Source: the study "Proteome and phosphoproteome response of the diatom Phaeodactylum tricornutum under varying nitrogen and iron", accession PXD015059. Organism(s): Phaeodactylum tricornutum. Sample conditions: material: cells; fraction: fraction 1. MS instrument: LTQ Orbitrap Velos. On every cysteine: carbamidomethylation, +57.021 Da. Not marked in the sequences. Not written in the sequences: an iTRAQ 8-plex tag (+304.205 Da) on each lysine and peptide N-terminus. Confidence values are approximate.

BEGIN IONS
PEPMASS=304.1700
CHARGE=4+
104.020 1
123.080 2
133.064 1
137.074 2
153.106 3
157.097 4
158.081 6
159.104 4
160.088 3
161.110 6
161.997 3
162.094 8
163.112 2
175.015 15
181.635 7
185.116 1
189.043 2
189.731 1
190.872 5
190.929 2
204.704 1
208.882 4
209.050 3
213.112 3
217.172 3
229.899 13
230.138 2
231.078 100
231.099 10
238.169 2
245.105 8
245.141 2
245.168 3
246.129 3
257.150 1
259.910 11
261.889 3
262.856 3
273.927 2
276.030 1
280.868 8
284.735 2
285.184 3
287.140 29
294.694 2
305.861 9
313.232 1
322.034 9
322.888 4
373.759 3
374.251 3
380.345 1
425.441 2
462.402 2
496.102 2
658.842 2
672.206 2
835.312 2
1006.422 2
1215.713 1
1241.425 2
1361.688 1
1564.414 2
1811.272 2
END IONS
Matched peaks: no assignments
Candidates: unknown
Precursor neutral mass: 1212.651 Da